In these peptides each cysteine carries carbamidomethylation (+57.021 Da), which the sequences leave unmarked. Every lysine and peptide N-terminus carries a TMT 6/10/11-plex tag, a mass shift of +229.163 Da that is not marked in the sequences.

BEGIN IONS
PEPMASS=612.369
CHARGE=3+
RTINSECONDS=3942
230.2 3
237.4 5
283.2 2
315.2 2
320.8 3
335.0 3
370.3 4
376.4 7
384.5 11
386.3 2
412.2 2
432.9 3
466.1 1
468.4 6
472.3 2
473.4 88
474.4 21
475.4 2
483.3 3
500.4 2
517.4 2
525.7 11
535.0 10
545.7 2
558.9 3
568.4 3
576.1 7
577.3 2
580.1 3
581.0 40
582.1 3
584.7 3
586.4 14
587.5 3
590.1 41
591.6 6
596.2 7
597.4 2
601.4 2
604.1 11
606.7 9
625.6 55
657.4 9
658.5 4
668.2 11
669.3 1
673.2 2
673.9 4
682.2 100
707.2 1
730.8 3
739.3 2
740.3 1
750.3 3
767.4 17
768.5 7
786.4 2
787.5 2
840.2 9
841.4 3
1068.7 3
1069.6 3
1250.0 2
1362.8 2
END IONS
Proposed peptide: RNPAVPANEALPK
Conf.: 99%
Next best: none
Mods: only the fixed ones
Calculated monoisotopic mass: 1834.0831 Da
Intensity explained: 81%
Protein: Glutathione synthetase (PAPYR_1875, A0ABQ8URH2)
Residues: 157-169
Taxon: Paratrimastix pyriformis
Measured neutral mass: 1834.085 Da
Ion assignments: y2^2 237.4; y1 376.4; b5^2 384.5; b6^2 432.9; b7^2 468.4; y2 473.4; y2 M+1 474.4; b2-17 483.3; b8^2 or y8-18^2 525.7; y8^2 535.0; y3-18 568.4; b9-18^2 581.0; y3 586.4; y3 M+1 587.5; b9^2 590.1; precursor-18^3 606.7; b10^2 625.6; y4 657.4; y4 M+1 658.5; b4 or y11^2 668.2; b11^2 682.2; b5-17 750.3; b5 767.4; y5 786.4; y8 1068.7; y8 M+1 1069.6; b11 1362.8

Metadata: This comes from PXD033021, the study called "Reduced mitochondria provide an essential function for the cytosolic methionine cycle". The sample was taken from Paratrimastix pyriformis. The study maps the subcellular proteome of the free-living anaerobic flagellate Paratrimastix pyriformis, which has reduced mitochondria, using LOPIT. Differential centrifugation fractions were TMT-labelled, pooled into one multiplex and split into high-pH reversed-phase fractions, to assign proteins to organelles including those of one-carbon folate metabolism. Conditions of this sample: material: cells; tmt channels: differential centrifugation subcellular fractions (LOPIT). Peptides were produced with trypsin as the protease. Tandem mass spectra were obtained on Orbitrap Fusion by means of CID fragmentation. The fragment scans are low resolution (about ±0.5 m/z).